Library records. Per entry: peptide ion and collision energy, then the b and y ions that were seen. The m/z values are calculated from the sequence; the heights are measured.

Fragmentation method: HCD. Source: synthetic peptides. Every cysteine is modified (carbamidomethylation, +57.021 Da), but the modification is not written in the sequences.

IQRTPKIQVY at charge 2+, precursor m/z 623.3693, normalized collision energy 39
182.081 <633> "y1"
242.150 <646> "b2"
281.150 <190> "y2"
298.679 <101> "b5++"
362.727 <367> "b6++"
398.251 <557> "b3"
419.269 <544> "b7++"
483.298 <380> "b8++"
499.299 <506> "b4"
532.832 <25> "b9++"
596.352 <63> "b5"
724.446 <1000> "b6"
747.440 <13> "y6"
837.531 <215> "b7"
965.589 <127> "b8"
1004.589 <38> "y8"
1132.647 <25> "y9"

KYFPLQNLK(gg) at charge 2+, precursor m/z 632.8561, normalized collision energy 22
261.156 <570> "y1"
292.166 <110> "b2"
374.240 <170> "y2"
439.234 <720> "b3"
446.240 <10> "b7++"
488.283 <230> "y3"
536.287 <30> "b4"
616.341 <120> "y4"
649.371 <170> "b5"
729.425 <40> "y5"
777.429 <250> "b6"
826.478 <1000> "y6"
891.472 <140> "b7"
973.547 <240> "y7"
1004.556 <500> "b8"
1136.610 <110> "y8"

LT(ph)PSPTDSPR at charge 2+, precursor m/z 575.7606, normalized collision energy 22
272.172 <20> "y2"
295.105 <590> "b2"
336.669 <30> "y6++"
359.204 <80> "y3"
428.712 <1000> "y8++"
479.190 <80> "b4"
519.219 <70> "y9++"
672.331 <290> "y6"
759.363 <50> "y7"
792.318 <20> "b7"
856.416 <910> "y8"
1037.430 <10> "y9"

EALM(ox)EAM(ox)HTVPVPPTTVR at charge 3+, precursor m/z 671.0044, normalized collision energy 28
175.119 <30> "y1"
201.087 <60> "b2"
287.171 <40> "y5++"
314.171 <40> "b3"
335.698 <750> "y6++"
433.758 <60> "y8++"
461.206 <10> "b4"
523.718 <100> "b9++"
573.252 <40> "b10++"
573.336 <120> "y5"
621.778 <10> "b11++"
670.388 <1000> "y6"
711.382 <10> "y13++"
769.457 <40> "y7"
775.903 <40> "y14++"
849.421 <80> "y15++"
866.509 <830> "y8"
905.963 <40> "y16++"
965.578 <40> "y9"
1046.428 <40> "b9"
1145.497 <120> "b10"
1341.618 <30> "b12"

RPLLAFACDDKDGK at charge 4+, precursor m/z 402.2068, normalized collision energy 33
147.113 <60> "y1"
204.134 <270> "y2"
254.161 <270> "b2"
276.187 <10> "b5++"
281.645 <20> "y5++"
319.161 <110> "y3"
367.245 <1000> "b3"
419.174 <190> "y7++"
447.256 <110> "y4"
454.693 <200> "y8++"
480.329 <480> "b4"
528.227 <100> "y9++"
551.366 <160> "b5"
562.283 <110> "y5"
563.745 <30> "y10++"
677.310 <190> "y6"
698.435 <10> "b6"
837.341 <200> "y7"
908.378 <180> "y8"

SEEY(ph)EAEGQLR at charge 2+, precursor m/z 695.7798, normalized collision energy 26
175.119 <210> "y1"
217.082 <610> "b2"
288.203 <270> "y2"
346.124 <310> "b3"
416.262 <110> "y3"
473.283 <1000> "y4"
523.221 <10> "y8++"
587.742 <640> "y9++"
589.154 <330> "b4"
602.326 <650> "y5"
652.264 <60> "y10++"
673.363 <830> "y6"
718.197 <190> "b5"
789.234 <150> "b6"
802.405 <660> "y7"
918.276 <120> "b7"
975.298 <10> "b8"
1045.435 <670> "y8"
1103.356 <40> "b9"
1174.478 <420> "y9"
1216.441 <50> "b10"

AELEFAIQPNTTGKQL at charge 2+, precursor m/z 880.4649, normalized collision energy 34
132.102 <10> "y1"
201.087 <1000> "b2"
260.160 <140> "y2"
314.171 <500> "b3"
443.214 <260> "b4"
445.277 <210> "y4"
546.325 <140> "y5"
590.282 <140> "b5"
647.372 <130> "y6"
661.319 <210> "b6"
761.415 <60> "y7"
774.403 <50> "b7"
858.468 <880> "y8"
986.527 <50> "y9"
1099.611 <100> "y10"
1170.648 <120> "y11"
1317.716 <90> "y12"
1446.759 <30> "y13"

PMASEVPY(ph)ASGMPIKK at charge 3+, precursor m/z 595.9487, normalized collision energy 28
147.113 <60> "y1"
229.101 <100> "b2"
275.208 <50> "y2"
300.138 <90> "b3"
380.723 <20> "y7++"
416.241 <20> "y8++"
485.345 <150> "y4"
516.212 <190> "b5"
586.283 <1000> "y10++"
615.281 <250> "b6"
616.385 <10> "y5"
635.817 <70> "y11++"
673.407 <60> "y6"
743.854 <20> "y13++"
760.439 <100> "y7"
779.373 <60> "y14++"
831.476 <90> "y8"
844.893 <40> "y15++"
955.363 <20> "b8"
1074.505 <50> "y9"
1170.454 <20> "b11"
1171.558 <180> "y10"

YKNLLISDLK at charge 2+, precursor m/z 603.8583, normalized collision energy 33
147.113 <400> "y1"
260.197 <530> "y2"
292.166 <360> "b2"
375.224 <40> "y3"
406.208 <150> "b3"
462.256 <350> "y4"
474.263 <30> "b8++"
519.293 <80> "b4"
522.327 <250> "y9++"
575.340 <410> "y5"
632.377 <120> "b5"
688.424 <380> "y6"
745.461 <70> "b6"
801.508 <310> "y7"
915.551 <1000> "y8"
947.520 <130> "b8"
1043.646 <40> "y9"

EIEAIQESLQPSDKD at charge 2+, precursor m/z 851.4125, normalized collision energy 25
243.134 <90> "b2"
262.140 <30> "y2"
372.177 <90> "b3"
377.167 <20> "y3"
443.214 <250> "b4"
464.199 <30> "y4"
556.298 <140> "b5"
561.251 <1000> "y5"
684.356 <60> "b6"
689.310 <100> "y6"
730.349 <40> "y13++"
802.394 <40> "y7"
813.399 <60> "b7"
889.426 <160> "y8"
900.431 <60> "b8"
1013.515 <70> "b9"
1018.469 <160> "y9"
1141.573 <100> "b10"
1146.527 <300> "y10"
1259.611 <120> "y11"
1330.649 <90> "y12"
1459.691 <50> "y13"

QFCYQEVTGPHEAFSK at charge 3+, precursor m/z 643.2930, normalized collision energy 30
147.113 <253> "y1"
234.145 <337> "y2"
276.134 <289> "b2"
359.680 <120> "y6++"
381.213 <133> "y3"
408.206 <277> "y7++"
436.165 <84> "b3"
436.717 <518> "y8++"
452.250 <193> "y4"
487.241 <614> "y9++"
536.775 <398> "y10++"
581.293 <169> "y5"
599.228 <36> "b4"
601.296 <494> "y11++"
665.325 <410> "y12++"
718.352 <169> "y6"
746.857 <626> "y13++"
815.405 <374> "y7"
826.872 <337> "y14++"
872.426 <663> "y8"
891.383 <36> "b15++"
900.406 <36> "y15++"
973.474 <1000> "y9"
1072.542 <349> "y10"
1201.585 <361> "y11"
1329.643 <72> "y12"

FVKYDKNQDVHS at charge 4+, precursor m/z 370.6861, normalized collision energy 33
106.050 <220> "y1"
243.109 <1000> "y2"
247.144 <190> "b2"
327.168 <20> "b5++"
342.177 <420> "y3"
350.156 <20> "y6++"
411.867 <110> "y10+++"
414.204 <240> "y7++"
444.890 <50> "y11+++"
457.204 <290> "y4"
471.717 <230> "y8++"
553.249 <460> "y9++"
569.780 <20> "b9++"
585.263 <110> "y5"
617.297 <150> "y10++"
653.329 <30> "b5"
699.306 <200> "y6"
827.401 <80> "y7"
942.428 <80> "y8"
1105.491 <30> "y9"